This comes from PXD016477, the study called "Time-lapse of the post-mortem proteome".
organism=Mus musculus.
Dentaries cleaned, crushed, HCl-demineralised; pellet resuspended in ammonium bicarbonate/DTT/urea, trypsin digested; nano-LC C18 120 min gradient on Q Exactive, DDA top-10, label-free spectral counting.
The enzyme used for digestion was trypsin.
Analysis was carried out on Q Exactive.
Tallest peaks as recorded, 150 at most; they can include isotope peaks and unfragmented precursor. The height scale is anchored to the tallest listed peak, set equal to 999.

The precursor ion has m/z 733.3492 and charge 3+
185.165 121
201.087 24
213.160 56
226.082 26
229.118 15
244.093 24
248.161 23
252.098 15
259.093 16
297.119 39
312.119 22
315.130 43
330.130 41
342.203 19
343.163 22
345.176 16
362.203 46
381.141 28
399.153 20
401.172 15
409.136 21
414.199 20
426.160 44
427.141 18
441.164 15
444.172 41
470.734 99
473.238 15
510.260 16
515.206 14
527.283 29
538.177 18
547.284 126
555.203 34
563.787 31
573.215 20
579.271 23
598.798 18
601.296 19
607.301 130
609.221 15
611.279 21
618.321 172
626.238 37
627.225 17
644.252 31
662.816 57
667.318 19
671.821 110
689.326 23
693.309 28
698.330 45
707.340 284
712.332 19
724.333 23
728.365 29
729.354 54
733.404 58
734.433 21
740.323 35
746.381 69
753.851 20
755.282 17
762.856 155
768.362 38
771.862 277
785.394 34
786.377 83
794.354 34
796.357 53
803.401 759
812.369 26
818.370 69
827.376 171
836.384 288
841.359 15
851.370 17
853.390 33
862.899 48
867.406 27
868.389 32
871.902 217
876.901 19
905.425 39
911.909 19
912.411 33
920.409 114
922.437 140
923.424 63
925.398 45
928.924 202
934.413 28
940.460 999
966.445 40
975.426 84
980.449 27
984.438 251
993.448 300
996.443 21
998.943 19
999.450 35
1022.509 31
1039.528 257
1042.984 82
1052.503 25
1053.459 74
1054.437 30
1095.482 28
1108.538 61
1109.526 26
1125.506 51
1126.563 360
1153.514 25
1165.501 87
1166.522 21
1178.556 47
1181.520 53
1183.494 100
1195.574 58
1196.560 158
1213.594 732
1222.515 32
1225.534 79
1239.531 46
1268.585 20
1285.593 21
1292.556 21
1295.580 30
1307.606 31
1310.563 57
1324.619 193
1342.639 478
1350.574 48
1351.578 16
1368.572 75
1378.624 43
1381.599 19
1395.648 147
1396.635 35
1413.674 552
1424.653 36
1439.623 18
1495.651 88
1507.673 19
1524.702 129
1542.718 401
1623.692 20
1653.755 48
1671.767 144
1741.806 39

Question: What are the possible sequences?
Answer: IVENAEEAESSVHGQAGQNTK, 0.99

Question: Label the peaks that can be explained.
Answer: a2 = 185.165, int. AE = 201.087, b2 = 213.160, int. EN-H2O = 226.082, int. VE = 229.118, int. EN = 244.093, y2 = 248.161, int. EE = 259.093, int. ENA-H2O = 297.119, int. AEE-H2O = 312.119, int. ENA = 315.130, int. AEE = 330.130, b3 = 342.203, int. VEN = 343.163, y3-NH3 = 345.176, y3 = 362.203, int. VENA = 414.199, int. ENAE = 444.172, y9(2+) = 470.734, y4-NH3 = 473.238, b5-NH3 = 510.260, b5 = 527.283, y5 = 547.284, y11(2+) = 563.787, y6-NH3 = 601.296, y12(2+) = 607.301, y6 = 618.321, y13-H2O(2+) = 662.816, y13(2+) = 671.821, b13(2+) = 698.330, y14(2+) = 707.340, y7-H2O = 728.365, y7-NH3 = 729.354, y7 = 746.381, y15-H2O(2+) = 762.856, y15(2+) = 771.862, y8-H2O = 785.394, y8-NH3 = 786.377, y8 = 803.401, y16-H2O(2+) = 827.376, y16(2+) = 836.384, y17-H2O(2+) = 862.899, y17(2+) = 871.902, y18-NH3(2+) = 920.409, y18(2+) = 928.924, y9 = 940.460, y19-H2O(2+) = 984.438, y19(2+) = 993.448, y10-NH3 = 1022.509, y10 = 1039.528, y20(2+) = 1042.984, y11-NH3 = 1109.526, y11 = 1126.563, y12-H2O = 1195.574, y12-NH3 = 1196.560, y12 = 1213.594, y13-H2O = 1324.619, y13 = 1342.639, b13-NH3 = 1378.624, b13 = 1395.648, y14 = 1413.674, y15-H2O = 1524.702, y15 = 1542.718, y16-H2O = 1653.755, y16 = 1671.767

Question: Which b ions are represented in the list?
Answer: b2, b3, b5 and b13.

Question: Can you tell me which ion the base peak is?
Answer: m/z: 940.460 | Ion: y9 | Description: the last 9 residues (HGQAGQNTK), charge 1+

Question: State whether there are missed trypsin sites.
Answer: Missed sites: 0.

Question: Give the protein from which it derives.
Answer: Dentin sialophosphoprotein (Dspp, P97399), residues 142 to 162.